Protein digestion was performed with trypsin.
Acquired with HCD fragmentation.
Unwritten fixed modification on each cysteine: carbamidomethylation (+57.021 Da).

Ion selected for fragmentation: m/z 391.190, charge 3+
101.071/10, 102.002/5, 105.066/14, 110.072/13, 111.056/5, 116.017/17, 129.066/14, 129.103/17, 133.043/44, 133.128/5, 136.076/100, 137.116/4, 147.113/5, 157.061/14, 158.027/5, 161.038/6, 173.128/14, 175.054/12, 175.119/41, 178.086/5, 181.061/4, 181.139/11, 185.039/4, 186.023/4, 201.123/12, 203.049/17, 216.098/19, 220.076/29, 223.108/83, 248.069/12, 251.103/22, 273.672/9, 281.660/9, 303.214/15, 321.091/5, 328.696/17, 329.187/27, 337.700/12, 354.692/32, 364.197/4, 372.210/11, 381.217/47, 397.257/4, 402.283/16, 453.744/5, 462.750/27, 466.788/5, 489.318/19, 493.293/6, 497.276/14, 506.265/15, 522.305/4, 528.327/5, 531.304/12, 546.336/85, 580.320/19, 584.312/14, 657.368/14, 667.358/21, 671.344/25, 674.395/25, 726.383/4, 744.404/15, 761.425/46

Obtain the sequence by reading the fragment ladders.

A neutral mass of 1170.548 Da follows from the precursor at m/z 391.190 with charge 3+.

y series, reading in from the C-terminus, initial value water plus a proton (19.018):
y1 175.119: +156.101 = R
y2 303.214: +128.095 = K
y3 402.283: +99.069 = V
y4 489.318: +87.035 = S
y5 546.336: +57.018 = G
y6 674.395: +128.059 = Q
y7 761.425: +87.030 = S
From the last y ion to the whole peptide (MH+): 410.13 = a gap (residues unknown)

Result: <gap 410.13>SQGSVKR, incomplete where a mass is shown.

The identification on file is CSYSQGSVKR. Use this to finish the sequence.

410.13 Da is C(+57.02)SY, whose residues add up to 410.126.
Calculated mass 1170.545 Da; observed 1170.548 Da.

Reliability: almost certain
Labelled peaks:
101.071 Q immonium
133.043 a1
136.076 Y immonium
175.119 y1
216.098 int. SQ
220.076 a2
223.108 int. SY-28
248.069 b2
251.103 int. SY
273.672 y5^2+
303.214 y2
328.696 y6-18^2+
329.187 y6-17^2+
337.700 y6^2+
372.210 y7-18^2+
381.217 y7^2+
402.283 y3
453.744 y8-18^2+
462.750 y8^2+
489.318 y4
506.265 y9^2+
528.327 y5-18
546.336 y5
657.368 y6-17
674.395 y6
744.404 y7-17
761.425 y7